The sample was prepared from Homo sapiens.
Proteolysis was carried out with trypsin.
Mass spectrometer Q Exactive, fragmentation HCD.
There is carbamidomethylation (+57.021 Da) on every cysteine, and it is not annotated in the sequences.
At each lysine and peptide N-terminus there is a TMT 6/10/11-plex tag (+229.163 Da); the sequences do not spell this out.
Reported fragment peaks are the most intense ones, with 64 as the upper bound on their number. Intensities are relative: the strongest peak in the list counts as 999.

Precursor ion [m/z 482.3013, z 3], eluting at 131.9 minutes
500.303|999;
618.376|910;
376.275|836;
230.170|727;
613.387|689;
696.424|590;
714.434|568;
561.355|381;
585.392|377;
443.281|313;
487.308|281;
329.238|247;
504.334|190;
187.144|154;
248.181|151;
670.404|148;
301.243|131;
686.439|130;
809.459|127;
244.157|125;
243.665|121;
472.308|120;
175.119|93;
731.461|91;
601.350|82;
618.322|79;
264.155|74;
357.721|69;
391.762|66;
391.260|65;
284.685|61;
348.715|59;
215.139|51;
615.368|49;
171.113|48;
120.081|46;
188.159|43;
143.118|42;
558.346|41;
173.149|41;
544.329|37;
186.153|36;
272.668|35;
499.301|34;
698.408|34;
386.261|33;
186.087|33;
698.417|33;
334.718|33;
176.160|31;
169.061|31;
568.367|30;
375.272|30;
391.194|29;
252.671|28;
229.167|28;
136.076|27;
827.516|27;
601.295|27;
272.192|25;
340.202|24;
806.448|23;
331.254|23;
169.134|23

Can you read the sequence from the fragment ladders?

The precursor is at m/z 482.3013, its charge is 3+, and its neutral mass is 1443.882 Da.

Stepping through the y ions from the C-terminus, beginning from water plus a proton (19.018):
y1 376.275: +357.257 = K(+229.16)
y2 504.334: +128.059 = Q
y3 561.355: +57.021 = G
y4 618.376: +57.021 = G
y5 731.461: +113.085 = L/I
Subtract the last y ion from the whole peptide (MH+): 713.43 = an unresolved gap

b fragments, read from the N-terminus, starting with one proton (1.007):
b1 329.238: +328.231 = V with the terminal +229.16
b2 443.281: +114.043 = N
b3 500.303: +57.022 = G
b4 613.387: +113.084 = L/I
b5 714.434: +101.047 = T
b6 827.516: +113.082 = L/I

Matched peptide: VNGLTLGGQK. Calculated mass: 1443.882 Da. Note that the steps do not separate L from I.

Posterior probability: 99%
Peak labels: {"143.12": "int(GL-CO)", "171.11": "int(GL)", "186.09": "int(GQ)", "187.14": "int(LT-CO)", "215.14": "int(LT)", "230.17": "whole tag", "244.16": "y2-NH3++", "252.67": "y2++", "272.67": "y3-NH3++", "301.24": "a1", "329.24": "b1", "357.72": "y5-NH3++", "376.28": "y1", "443.28": "b2", "472.31": "a3", "487.31": "y2-NH3", "500.30": "b3", "504.33": "y2", "544.33": "y3-NH3", "561.36": "y3", "585.39": "a4", "601.35": "y4-NH3", "613.39": "b4", "618.38": "y4", "686.44": "a5", "696.42": "b5-H2O", "714.43": "b5", "731.46": "y5", "827.52": "b6"}